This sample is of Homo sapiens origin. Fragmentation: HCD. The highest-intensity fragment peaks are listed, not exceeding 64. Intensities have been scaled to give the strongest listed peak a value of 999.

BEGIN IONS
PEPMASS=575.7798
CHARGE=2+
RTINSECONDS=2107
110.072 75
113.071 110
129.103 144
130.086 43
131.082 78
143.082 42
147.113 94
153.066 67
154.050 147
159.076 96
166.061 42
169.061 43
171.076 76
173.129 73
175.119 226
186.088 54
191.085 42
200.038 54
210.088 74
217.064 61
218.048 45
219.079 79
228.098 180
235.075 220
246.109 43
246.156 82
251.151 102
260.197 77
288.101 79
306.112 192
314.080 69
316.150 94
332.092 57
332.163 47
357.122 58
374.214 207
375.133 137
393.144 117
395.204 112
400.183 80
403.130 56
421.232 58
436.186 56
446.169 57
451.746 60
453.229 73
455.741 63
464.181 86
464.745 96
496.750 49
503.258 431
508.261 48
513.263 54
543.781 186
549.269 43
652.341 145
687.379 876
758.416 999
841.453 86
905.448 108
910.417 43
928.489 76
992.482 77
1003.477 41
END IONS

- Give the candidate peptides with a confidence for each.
  * ASSM(ox)ALAEQAR - very strong, 99%

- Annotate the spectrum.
  131.082  a2
159.076  b2
175.119  y1
191.085  internal M(ox)A-CO
217.064  internal SM(ox)-H2O
219.079  internal M(ox)A
228.098  b3-H2O
235.075  internal SM(ox)
246.109  b3
246.156  y2
288.101  internal SM(ox)A-H2O
306.112  internal SM(ox)A
332.163  internal M(ox)AL
374.214  y3
375.133  b4-H2O
393.144  b4
400.183  b5-CH4SO
421.232  y8-CH4SO++
436.186  a5
446.169  b5-H2O
453.229  y8++
464.181  b5
464.745  y9-CH4SO++
496.750  y9++
503.258  y4
513.263  b6-CH4SO
543.781  precursor-CH4SO++
687.379  y6
758.416  y7
841.453  y8-CH4SO
905.448  y8
928.489  y9-CH4SO
992.482  y9

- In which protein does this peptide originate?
  Glycerate kinase (GLYCTK, Q8IVS8), residues 29 to 39.

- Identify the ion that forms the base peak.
  Ion y7 is the peak at m/z 758.416: the last 7 residues (ALAEQAR), charge 1+.

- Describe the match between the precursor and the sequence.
  That is an error of +0.2 ppm, since the calculated m/z is 575.7797.